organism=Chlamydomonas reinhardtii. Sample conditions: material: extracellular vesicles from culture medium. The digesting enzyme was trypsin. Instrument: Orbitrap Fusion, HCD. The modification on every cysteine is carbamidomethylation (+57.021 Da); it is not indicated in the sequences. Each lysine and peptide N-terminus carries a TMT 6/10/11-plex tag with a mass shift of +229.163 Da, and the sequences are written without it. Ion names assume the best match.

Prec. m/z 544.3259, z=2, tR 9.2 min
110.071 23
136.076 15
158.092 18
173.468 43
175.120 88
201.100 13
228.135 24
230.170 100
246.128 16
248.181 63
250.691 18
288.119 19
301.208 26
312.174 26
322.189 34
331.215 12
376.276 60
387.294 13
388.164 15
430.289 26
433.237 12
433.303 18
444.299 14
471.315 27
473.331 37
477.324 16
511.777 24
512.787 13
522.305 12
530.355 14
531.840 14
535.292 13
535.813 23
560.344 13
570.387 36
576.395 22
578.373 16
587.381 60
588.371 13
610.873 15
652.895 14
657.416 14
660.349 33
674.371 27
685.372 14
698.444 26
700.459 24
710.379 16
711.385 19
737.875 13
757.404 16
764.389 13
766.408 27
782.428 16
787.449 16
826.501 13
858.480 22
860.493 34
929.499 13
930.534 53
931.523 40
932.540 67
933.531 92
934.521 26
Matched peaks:
230.170,cleaved tag
175.120,y1+
570.387,b4+
471.315,b3+
698.444,b5+
301.208,b1+
535.813,p-NH3++
158.092,y1-NH3+
787.449,y7+
826.501,b6+
Call: ALGVQQSR (0.99)
Elemental formula: C43[13C]4H83N14[15N]O14
Calculated mass: 1086.6348 Da
Precursor error: +2.2 ppm
Matched intensity: 22%
Bond coverage: 6 of 7
Organism: Chlamydomonas reinhardtii
Measured neutral mass: 1086.637 Da